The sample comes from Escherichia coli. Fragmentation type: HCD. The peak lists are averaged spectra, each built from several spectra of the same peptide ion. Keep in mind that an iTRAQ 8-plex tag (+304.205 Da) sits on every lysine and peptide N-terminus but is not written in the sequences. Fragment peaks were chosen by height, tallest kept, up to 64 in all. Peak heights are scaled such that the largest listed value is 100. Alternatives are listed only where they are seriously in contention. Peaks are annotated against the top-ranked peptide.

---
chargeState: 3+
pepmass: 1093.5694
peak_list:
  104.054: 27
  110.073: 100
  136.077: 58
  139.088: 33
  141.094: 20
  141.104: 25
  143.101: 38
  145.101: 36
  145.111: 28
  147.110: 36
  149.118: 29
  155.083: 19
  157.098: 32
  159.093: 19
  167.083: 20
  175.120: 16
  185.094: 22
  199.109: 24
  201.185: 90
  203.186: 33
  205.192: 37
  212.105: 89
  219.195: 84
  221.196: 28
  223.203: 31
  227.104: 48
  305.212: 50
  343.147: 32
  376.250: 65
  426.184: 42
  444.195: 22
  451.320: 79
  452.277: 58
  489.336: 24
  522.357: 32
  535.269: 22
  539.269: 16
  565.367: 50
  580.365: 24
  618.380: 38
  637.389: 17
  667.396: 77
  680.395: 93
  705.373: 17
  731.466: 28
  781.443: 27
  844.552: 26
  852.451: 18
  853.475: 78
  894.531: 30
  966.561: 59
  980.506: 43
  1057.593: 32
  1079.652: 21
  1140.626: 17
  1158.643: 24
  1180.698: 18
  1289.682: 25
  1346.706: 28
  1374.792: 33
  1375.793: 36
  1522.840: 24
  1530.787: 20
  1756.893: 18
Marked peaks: y1 = 451.320 | y2 = 580.365 | y3 = 667.396 | y4 = 853.475 | y5 = 966.561 | y6 = 1079.652 | y7 = 1180.698 | y10 = 1522.840 | b1 = 452.277 | b2 = 565.367 | b3 = 680.395 | b4 = 781.443 | b5 = 894.531 | b6 = 1057.593 | b7 = 1158.643 | b8 = 1289.682 | b9 = 1346.706 | b11 = 1530.787 | b13 = 1756.893 | b7-18 = 1140.626 | int PNM = 343.147 | int PNMT = 444.195 | M immonium = 104.054 | Y immonium = 136.077 | W immonium = 159.093 | intact tag = 305.212
Match: FLN(+0.98)TLYTMGPSPEPNMTILWSEK
Confidence: confident, 99%
Mods: deamidation on N3; Molecular formula: C136[13C]14H232N32[15N]2O43S2; Explained intensity: 42%; Cleavages seen: 18 of 22; Source protein: Formate acetyltransferase 1 (pflB, P09373); Position in protein: 357-379; Organism: Escherichia coli